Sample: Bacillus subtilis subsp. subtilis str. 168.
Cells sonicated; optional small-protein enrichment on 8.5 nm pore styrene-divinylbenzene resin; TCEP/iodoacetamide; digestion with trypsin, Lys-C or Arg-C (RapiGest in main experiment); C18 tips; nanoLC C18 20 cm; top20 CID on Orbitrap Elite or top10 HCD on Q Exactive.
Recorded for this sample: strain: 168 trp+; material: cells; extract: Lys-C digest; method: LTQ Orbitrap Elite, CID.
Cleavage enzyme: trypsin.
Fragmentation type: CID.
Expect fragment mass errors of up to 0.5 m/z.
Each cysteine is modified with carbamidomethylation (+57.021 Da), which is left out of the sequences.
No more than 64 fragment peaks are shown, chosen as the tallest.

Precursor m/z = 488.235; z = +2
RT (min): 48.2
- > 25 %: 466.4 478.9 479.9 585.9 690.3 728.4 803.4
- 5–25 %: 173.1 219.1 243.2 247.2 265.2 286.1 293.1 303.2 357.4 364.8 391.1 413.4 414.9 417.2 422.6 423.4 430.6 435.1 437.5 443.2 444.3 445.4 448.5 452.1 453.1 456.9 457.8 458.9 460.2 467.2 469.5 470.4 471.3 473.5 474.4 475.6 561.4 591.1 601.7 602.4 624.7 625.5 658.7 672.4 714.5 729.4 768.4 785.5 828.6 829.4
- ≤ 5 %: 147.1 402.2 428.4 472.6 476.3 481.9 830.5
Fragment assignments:
* 147.1 = y1+ +K
* 303.2 = y3+ +GV
* 561.4 = y5+ +EE
* 690.3 = y6+ +E
* 803.4 = y7+ +L
* 402.2 = y7++
* 173.1 = b1+ +(carb)-E
* 286.1 = b2+ +L
* 829.4 = b7+
* 478.9 = parent-H2O++
* 830.5 = b7+ 13C
ID: (carb)-ELEEEGVK, fairly confident, 90%
Formula: C40H66N10O18; Calculated mass: 974.4557 Da; Explained intensity: 29%; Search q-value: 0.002; From protein: 5-methyltetrahydropteroyltriglutamate--homocysteine methyltransferase (metE, P80877); Neutral mass: 974.455 Da